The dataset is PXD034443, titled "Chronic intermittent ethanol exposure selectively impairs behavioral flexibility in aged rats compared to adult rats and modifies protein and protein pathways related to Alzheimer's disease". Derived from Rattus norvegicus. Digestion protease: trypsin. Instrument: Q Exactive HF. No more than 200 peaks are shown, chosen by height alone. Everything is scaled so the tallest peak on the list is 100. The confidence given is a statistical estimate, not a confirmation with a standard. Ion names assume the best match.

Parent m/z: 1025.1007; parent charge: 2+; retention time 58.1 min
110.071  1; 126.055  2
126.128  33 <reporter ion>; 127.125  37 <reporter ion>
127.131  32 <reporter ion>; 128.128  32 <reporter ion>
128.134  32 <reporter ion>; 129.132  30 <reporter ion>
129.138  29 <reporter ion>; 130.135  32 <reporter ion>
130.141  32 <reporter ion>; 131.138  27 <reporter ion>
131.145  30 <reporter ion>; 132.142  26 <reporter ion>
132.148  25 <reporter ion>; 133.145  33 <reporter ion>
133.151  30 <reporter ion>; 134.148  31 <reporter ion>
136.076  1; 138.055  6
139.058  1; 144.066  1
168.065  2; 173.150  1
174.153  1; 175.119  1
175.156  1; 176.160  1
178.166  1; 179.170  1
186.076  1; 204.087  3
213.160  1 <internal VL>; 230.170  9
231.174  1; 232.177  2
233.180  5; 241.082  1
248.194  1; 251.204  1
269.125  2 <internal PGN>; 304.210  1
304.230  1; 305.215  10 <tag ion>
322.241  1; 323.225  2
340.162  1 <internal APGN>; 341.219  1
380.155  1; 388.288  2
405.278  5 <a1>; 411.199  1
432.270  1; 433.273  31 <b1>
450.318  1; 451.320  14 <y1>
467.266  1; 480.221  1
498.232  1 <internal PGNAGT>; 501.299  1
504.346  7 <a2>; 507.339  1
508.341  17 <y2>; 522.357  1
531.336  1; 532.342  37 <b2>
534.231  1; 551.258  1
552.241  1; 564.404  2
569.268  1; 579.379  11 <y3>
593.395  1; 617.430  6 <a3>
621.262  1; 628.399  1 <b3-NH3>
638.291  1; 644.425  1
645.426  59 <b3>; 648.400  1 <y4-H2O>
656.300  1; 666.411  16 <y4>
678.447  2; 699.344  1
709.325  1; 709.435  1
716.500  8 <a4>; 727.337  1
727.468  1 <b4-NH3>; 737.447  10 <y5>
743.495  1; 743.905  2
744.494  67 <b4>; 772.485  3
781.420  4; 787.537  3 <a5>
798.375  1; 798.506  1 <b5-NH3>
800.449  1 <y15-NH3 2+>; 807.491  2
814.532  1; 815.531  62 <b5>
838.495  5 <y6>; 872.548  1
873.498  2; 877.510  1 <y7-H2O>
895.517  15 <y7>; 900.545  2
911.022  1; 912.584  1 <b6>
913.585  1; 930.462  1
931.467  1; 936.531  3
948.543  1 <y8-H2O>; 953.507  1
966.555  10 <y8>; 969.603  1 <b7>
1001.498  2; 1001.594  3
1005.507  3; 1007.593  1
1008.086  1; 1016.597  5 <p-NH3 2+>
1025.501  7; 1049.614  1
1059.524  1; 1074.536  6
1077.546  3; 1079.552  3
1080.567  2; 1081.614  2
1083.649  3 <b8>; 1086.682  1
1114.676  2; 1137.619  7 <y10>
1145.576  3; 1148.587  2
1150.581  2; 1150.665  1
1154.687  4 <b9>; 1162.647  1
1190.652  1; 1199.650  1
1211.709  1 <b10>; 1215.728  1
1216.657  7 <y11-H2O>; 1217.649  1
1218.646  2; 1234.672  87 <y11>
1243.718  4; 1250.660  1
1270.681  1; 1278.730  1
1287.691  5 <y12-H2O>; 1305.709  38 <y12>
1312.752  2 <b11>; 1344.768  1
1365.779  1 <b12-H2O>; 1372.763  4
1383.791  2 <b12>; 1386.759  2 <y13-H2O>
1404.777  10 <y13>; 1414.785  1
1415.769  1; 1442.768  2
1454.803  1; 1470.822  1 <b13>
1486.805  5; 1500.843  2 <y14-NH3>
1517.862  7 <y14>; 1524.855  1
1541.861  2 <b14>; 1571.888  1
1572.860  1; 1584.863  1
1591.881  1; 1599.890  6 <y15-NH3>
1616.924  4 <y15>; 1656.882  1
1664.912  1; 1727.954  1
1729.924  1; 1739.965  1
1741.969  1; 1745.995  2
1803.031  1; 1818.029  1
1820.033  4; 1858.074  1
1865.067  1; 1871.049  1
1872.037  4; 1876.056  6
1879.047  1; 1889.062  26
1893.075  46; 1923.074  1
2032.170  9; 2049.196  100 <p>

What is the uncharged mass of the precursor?
The m/z less the proton mass (1.00728), all multiplied by 2, is 2048.187 Da.

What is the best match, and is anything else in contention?
[TMTpro]-QVLVAPGNAGTASAGK[TMTpro] (very strong, 99%)

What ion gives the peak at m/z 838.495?
It is y6 at m/z 838.495: the last 6 residues (TASAGK), charge 1+.

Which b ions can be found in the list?
b1, b2, b3, b4, b5, b6, b7, b8, b9, b10, b11, b12, b13 and b14.

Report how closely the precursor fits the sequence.
Computed m/z 1025.1010, giving -0.3 ppm error.

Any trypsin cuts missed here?
Count: 0.